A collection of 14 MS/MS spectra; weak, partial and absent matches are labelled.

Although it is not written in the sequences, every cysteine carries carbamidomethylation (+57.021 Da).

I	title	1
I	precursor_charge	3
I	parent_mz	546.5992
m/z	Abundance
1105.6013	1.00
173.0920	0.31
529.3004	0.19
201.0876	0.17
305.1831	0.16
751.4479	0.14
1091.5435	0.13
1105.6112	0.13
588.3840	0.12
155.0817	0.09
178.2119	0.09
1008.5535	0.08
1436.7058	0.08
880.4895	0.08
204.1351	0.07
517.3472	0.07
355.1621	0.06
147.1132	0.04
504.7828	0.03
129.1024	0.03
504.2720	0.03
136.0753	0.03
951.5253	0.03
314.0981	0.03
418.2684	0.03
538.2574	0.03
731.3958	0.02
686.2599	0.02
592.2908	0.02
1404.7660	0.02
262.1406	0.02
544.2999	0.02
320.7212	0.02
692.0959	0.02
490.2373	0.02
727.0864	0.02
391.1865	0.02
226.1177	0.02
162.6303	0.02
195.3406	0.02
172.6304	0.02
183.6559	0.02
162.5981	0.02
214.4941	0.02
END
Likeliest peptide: AEESDPGAEYATIRK isolated at M+1, 99%
Peak labels:
147.1132: y1
517.3472: y4
588.3840: y5
751.4479: y6
880.4895: y7
951.5253: y8
1008.5535: y9
504.7828: y9^2+
1105.6013: y10
1436.7058: y13
201.0876: b2
686.2599: b7
129.1024: y1-H2O
544.2999: y10-H2O^2+
173.0920: a2
155.0817: internal-PG
226.1177: internal-PGA
355.1621: internal-PGAE
136.0753: imm Y

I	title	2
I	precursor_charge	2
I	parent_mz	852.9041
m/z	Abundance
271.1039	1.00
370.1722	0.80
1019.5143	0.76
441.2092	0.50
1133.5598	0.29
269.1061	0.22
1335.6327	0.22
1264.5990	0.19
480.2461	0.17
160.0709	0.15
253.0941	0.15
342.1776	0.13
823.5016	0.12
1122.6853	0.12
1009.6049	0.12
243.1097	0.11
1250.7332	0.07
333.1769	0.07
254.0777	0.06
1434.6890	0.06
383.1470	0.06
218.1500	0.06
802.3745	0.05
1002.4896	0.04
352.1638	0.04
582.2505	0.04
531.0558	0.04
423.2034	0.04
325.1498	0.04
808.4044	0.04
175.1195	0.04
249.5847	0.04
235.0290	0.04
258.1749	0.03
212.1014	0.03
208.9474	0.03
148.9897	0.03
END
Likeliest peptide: [Formyl]-NQVAMNPNNTIFDAK, 85%
Peak labels:
218.1500: y2
333.1769: y3
480.2461: y4
1019.5143: y9
1133.5598: y10
1264.5990: y11
1335.6327: y12
271.1039: b2
370.1722: b3
441.2092: b4
1002.4896: y9-NH3
253.0941: b2-H2O
254.0777: b2-NH3
352.1638: b3-H2O
423.2034: b4-H2O
243.1097: a2
342.1776: a3
212.1014: internal-NP

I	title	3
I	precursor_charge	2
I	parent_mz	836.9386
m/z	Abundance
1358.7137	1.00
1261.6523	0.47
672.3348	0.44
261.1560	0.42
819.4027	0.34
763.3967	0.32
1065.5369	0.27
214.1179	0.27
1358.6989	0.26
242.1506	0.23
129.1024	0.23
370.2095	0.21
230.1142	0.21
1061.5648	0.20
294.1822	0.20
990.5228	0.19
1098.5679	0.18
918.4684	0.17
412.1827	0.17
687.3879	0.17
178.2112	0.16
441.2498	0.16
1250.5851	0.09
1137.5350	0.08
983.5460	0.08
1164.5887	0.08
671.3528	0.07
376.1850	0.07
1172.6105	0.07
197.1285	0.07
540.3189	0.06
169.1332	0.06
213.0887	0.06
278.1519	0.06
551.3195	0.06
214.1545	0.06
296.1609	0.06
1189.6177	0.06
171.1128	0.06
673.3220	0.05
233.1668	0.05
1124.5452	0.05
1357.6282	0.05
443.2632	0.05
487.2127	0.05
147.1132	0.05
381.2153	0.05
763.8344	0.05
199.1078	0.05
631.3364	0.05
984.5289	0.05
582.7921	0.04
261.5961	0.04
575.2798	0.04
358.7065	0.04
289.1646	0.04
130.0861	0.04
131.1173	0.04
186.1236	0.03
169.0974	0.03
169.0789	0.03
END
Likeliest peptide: VNTPPVFVFPAQN[Deamidated]NK, 95%; VNTPPVFVFPAQNN[Deamidated]K, 5%
Too few site-determining ions to place the modification firmly.
Peak labels (best match):
147.1132: y1
261.1560: y2
376.1850: y3
575.2798: y5
672.3348: y6
819.4027: y7
918.4684: y8
1065.5369: y9
1261.6523: y11
631.3364: y11^2+
1358.7137: y12
214.1179: b2
129.1024: y1-H2O
130.0861: y1-NH3
487.2127: y4-NH3
671.3528: y12-NH3^2+
983.5460: b9-H2O
984.5289: b9-NH3
186.1236: a2
169.0974: internal-PA
169.1332: internal-PV-CO
171.1128: internal-TP-CO
197.1285: internal-PV
199.1078: internal-TP
278.1519: internal-TPP-H2O
294.1822: internal-PPV
296.1609: internal-TPP
412.1827: internal-PAQN[Deamidated]
441.2498: internal-PPVF
443.2632: internal-PVFV
540.3189: internal-PPVFV
687.3879: internal-PPVFVF

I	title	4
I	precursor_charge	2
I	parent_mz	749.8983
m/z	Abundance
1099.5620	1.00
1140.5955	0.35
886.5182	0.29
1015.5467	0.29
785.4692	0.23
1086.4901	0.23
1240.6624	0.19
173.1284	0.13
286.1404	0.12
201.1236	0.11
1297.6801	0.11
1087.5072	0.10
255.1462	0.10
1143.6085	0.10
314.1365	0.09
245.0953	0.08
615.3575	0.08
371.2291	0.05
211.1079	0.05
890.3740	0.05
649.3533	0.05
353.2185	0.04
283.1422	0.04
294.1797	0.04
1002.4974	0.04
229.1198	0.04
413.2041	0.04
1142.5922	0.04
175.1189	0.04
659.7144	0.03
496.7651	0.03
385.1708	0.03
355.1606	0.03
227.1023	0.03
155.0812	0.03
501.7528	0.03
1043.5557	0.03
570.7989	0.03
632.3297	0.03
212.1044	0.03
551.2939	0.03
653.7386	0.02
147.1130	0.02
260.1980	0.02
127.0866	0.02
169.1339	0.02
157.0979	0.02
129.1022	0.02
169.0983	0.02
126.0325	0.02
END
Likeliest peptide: TVGPGAETGLAQLQR isolated at M+1, 90%
Peak labels:
175.1189: y1
615.3575: y5
785.4692: y7
886.5182: y8
1015.5467: y9
1143.6085: y11
1240.6624: y12
1297.6801: y13
649.3533: y13^2+
201.1236: b2
173.1284: a2
212.1044: internal-GPG
283.1422: internal-GPGA
355.1606: internal-PGAE

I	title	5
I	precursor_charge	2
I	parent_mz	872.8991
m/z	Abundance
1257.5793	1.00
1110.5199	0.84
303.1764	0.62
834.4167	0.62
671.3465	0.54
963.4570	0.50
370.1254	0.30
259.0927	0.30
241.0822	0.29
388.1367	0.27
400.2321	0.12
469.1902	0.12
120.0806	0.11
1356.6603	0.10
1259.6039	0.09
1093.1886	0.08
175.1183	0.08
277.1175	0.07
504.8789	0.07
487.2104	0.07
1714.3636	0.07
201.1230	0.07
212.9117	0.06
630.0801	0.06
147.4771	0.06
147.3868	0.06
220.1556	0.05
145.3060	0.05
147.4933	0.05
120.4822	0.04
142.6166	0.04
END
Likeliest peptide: EEEVFFEYPVGDQR isolated at M+1, 99%
Peak labels:
175.1183: y1
303.1764: y2
671.3465: y6
834.4167: y7
963.4570: y8
1110.5199: y9
1257.5793: y10
1356.6603: y11
259.0927: b2
388.1367: b3
487.2104: b4
241.0822: b2-H2O
370.1254: b3-H2O
469.1902: b4-H2O
277.1175: internal-FE
120.0806: imm F

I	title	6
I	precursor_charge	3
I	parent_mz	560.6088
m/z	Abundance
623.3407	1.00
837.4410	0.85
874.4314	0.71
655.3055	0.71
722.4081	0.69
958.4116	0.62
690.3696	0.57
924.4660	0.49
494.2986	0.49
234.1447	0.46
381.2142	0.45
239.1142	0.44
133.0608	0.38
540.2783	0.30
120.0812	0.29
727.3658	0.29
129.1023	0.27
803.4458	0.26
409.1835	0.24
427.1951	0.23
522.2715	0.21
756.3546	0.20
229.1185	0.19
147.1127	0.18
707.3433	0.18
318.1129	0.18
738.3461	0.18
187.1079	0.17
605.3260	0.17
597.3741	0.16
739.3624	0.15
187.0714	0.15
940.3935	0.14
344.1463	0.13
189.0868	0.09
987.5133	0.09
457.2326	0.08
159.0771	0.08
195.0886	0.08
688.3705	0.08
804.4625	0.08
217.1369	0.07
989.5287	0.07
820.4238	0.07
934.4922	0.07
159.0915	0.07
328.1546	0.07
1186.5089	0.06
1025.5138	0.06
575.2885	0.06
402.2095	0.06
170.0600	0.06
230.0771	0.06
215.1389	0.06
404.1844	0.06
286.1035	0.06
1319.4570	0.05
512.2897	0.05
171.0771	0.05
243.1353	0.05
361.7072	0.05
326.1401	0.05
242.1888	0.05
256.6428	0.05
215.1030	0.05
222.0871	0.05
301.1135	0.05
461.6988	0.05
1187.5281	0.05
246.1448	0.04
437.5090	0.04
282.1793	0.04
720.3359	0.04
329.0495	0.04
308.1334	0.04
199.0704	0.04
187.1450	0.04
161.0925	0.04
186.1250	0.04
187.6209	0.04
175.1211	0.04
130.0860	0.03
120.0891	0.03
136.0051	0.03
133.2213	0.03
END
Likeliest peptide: THSTIDTSDVELFSK, 99%
Peak labels:
147.1127: y1
234.1447: y2
381.2142: y3
494.2986: y4
623.3407: y5
722.4081: y6
361.7072: y6^2+
837.4410: y7
924.4660: y8
1025.5138: y9
239.1142: b2
427.1951: b4
540.2783: b5
655.3055: b6
328.1546: b6^2+
756.3546: b7
958.4116: b9
1186.5089: b11
129.1023: y1-H2O
130.0860: y1-NH3
605.3260: y5-H2O
308.1334: b3-H2O
409.1835: b4-H2O
522.2715: b5-H2O
738.3461: b7-H2O
940.3935: b9-H2O
161.0925: internal-ST-CO
171.0771: internal-ST-H2O
187.1079: internal-DV-CO
187.1450: internal-TI-CO
189.0868: internal-ST
215.1030: internal-DV
215.1389: internal-TI
229.1185: internal-ID
243.1353: internal-EL
344.1463: internal-DVE
457.2326: internal-DVEL
120.0812: imm F

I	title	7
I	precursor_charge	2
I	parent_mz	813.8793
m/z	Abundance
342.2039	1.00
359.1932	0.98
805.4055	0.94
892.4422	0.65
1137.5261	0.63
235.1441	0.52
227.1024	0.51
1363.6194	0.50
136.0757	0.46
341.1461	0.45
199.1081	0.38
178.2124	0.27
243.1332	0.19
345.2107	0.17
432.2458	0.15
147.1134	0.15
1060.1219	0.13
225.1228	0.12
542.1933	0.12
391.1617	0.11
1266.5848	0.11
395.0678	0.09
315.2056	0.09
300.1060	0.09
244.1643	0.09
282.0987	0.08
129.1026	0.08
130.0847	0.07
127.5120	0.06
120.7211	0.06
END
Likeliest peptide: YVPENMSPFESPTK isolated at M+1, 99%
Peak labels:
147.1134: y1
345.2107: y3
432.2458: y4
805.4055: y7
892.4422: y8
1137.5261: y10
1266.5848: y11
1363.6194: y12
129.1026: y1-H2O
130.0847: y1-NH3
235.1441: a2
199.1081: internal-PT
227.1024: internal-PE
341.1461: internal-PEN
136.0757: imm Y

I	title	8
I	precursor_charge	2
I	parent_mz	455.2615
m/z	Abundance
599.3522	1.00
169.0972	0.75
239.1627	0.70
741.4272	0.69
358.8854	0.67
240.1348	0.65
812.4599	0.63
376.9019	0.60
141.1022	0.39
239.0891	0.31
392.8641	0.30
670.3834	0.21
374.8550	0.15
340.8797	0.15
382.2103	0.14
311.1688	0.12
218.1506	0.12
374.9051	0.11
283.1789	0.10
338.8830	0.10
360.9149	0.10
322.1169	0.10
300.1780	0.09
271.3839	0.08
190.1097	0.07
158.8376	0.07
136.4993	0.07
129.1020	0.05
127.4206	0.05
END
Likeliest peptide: PAAAPAGGVAK, 99%
Peak labels:
218.1506: y2
599.3522: y7
300.1780: y7^2+
670.3834: y8
741.4272: y9
812.4599: y10
169.0972: b2
240.1348: b3
311.1688: b4
129.1020: y1-H2O
141.1022: a2
283.1789: a4
382.2103: internal-PAGGV

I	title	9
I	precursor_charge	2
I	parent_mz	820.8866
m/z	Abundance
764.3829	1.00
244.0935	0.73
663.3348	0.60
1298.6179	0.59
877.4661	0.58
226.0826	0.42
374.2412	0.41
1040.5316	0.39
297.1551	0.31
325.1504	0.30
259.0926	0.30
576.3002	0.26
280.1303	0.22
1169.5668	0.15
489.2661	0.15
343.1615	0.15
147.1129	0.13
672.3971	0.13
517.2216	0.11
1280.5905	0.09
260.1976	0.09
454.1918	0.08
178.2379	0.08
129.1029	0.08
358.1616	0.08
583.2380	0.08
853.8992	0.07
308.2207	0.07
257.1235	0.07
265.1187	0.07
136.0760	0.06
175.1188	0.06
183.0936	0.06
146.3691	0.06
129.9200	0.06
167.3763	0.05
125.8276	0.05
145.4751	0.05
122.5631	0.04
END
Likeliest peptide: ENVEEYLTSSN[Deamidated]NLK, 95%; ENVEEYLTSSNN[Deamidated]LK, 5%
Too few site-determining ions to place the modification firmly.
Peak labels (best match):
147.1129: y1
260.1976: y2
374.2412: y3
489.2661: y4
576.3002: y5
663.3348: y6
764.3829: y7
877.4661: y8
1040.5316: y9
1169.5668: y10
1298.6179: y11
244.0935: b2
343.1615: b3
129.1029: y1-H2O
1280.5905: y11-H2O
226.0826: b2-H2O
325.1504: b3-H2O
454.1918: b4-H2O
583.2380: b5-H2O
259.0926: internal-EE
358.1616: internal-VEE
136.0760: imm Y

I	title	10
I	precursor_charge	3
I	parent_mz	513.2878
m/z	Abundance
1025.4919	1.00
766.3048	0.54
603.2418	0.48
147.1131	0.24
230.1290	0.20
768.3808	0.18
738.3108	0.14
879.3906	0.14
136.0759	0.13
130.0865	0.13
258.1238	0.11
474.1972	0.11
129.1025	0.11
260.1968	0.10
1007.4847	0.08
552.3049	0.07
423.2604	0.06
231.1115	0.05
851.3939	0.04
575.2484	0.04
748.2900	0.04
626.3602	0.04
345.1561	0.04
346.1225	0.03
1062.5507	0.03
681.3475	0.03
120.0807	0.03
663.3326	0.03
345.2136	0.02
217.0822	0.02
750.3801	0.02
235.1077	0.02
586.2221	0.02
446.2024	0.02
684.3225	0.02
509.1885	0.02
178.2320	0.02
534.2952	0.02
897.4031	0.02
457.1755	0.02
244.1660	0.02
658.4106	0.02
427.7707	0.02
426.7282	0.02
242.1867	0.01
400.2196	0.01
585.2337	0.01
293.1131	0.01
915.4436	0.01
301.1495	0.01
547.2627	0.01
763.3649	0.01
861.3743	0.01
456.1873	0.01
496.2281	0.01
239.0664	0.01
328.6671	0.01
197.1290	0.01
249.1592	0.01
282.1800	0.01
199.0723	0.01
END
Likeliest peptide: [Glu->pyro-Glu]-EIHGQHPVVTLPTK, 30%
Peak labels:
147.1131: y1
345.2136: y3
658.4106: y6
427.7707: y8^2+
547.2627: b5
684.3225: b6
129.1025: y1-H2O
130.0865: y1-NH3
763.3649: b7-H2O
1062.5507: b10-H2O
197.1290: a2

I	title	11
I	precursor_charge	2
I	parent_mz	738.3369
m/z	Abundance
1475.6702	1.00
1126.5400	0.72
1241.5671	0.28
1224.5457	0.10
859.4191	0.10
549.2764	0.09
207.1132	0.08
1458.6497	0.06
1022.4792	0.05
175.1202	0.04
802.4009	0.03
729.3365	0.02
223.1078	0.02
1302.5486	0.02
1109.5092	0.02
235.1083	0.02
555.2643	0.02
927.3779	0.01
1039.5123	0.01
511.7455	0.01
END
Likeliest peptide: SFN[Deamidated]SYGGGRPYNR, 90%
Peak labels:
175.1202: y1
549.2764: y4
1039.5123: y9
1126.5400: y10
1241.5671: y11
235.1083: b2
927.3779: b9
802.4009: y7-NH3
859.4191: y8-NH3
1022.4792: y9-NH3
511.7455: y9-NH3^2+
1109.5092: y10-NH3
555.2643: y10-NH3^2+
1224.5457: y11-NH3
207.1132: a2
729.3365: precursor-H2O^2+
1475.6702: precursor

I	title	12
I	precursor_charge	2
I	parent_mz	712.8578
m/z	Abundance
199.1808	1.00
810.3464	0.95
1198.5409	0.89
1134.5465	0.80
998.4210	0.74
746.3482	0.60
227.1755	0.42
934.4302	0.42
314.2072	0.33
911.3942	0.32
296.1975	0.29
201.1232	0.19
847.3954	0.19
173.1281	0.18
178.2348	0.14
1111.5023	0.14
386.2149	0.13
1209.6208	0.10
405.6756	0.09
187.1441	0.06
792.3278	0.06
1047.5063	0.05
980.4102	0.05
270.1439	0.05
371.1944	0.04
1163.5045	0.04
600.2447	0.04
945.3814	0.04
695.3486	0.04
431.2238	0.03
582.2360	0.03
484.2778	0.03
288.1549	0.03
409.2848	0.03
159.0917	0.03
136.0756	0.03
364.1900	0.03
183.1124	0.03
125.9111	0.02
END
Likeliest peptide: LISLSTPW[Dioxidation]GGSM[Oxidation]K, 35%
Peak labels:
810.3464: y7
405.6756: y7^2+
911.3942: y8
998.4210: y9
1111.5023: y10
1198.5409: y11
227.1755: b2
314.2072: b3
431.2238: y5-CH4SO
746.3482: y7-CH4SO
792.3278: y7-H2O
847.3954: y8-CH4SO
934.4302: y9-CH4SO
980.4102: y9-H2O
1047.5063: y10-CH4SO
1134.5465: y11-CH4SO
296.1975: b3-H2O
409.2848: b4-H2O
199.1808: a2
173.1281: internal-IS-CO
183.1124: internal-IS-H2O
201.1232: internal-IS
270.1439: internal-SLS-H2O
288.1549: internal-SLS
159.0917: imm W

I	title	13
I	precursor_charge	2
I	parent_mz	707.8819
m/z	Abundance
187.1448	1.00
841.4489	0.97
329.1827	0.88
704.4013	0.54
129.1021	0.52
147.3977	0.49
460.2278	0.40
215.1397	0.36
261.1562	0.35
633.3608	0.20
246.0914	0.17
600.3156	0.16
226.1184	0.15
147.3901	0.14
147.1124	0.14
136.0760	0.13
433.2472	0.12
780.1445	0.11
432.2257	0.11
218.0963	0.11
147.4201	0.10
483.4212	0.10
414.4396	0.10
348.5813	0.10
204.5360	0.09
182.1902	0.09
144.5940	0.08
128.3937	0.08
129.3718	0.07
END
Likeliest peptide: TINMIHAVTTANK isolated at M+1, 99%
Peak labels:
147.1124: y1
261.1562: y2
433.2472: y4
633.3608: y6
704.4013: y7
841.4489: y8
600.3156: y11^2+
215.1397: b2
329.1827: b3
460.2278: b4
129.1021: y1-H2O
432.2257: b8-NH3^2+
187.1448: a2
218.0963: internal-NM-CO
246.0914: internal-NM

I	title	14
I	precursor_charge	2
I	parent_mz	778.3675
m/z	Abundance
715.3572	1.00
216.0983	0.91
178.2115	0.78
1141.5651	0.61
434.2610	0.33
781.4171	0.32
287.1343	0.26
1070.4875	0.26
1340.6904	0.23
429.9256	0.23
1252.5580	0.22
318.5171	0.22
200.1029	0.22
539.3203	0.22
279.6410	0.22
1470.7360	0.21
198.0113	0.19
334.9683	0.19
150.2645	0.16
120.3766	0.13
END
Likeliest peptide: NTAQASSN[Deamidated]SM[Oxidation]ISISK, 60%
Peak labels:
434.2610: y4
781.4171: y7
1070.4875: y10
216.0983: b2
287.1343: b3
1252.5580: y12-NH3

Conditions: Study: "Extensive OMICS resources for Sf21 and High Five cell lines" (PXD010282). Organisms in this study: Spodoptera frugiperda and Trichoplusia ni. The proteins underwent trypsin digestion. The peak lists were processed by MaxQuant, which moves fragments of known charge to their 1+ m/z.